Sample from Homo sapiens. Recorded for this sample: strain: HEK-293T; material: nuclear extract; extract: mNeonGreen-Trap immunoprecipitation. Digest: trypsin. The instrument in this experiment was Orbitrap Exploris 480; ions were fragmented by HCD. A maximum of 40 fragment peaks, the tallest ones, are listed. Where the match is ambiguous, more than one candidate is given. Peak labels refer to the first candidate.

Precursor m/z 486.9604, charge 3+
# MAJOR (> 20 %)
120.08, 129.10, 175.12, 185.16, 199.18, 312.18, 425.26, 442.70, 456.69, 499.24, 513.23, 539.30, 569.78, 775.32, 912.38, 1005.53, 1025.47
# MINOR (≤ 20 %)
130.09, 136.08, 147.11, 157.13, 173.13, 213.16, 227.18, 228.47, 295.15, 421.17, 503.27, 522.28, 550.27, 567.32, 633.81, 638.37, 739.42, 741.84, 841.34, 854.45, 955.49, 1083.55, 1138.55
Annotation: {"147.11": "y1 +K", "1005.53": "y8", "503.27": "y8²⁺", "567.32": "y9²⁺ +K", "227.18": "b2 +IL", "129.10": "y1-H2O", "130.09": "y1-NH3", "199.18": "a2", "120.08": "imm(F)"}
Putative peptide: ILVKPDRTFEIK - 0.90
Modified residues: none
Precursor mass error: -0.8 ppm
Explained intensity: 22%
Bond coverage: 4 of 11
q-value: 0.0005
Taxon: Homo sapiens
Observed mass: 1457.859 Da
Order not shown by the fragments: P5-I11
Likely co-fragmented peptide: VLATEDRSDHLIQTDTVNLHR, 5+, precursor 487.46. Ions: y1 175.12, b2 213.16, y2 312.18, y3 425.26, y4 539.30, y5 638.37, y6 739.42, y7 854.45, y8 955.49, y9 1083.55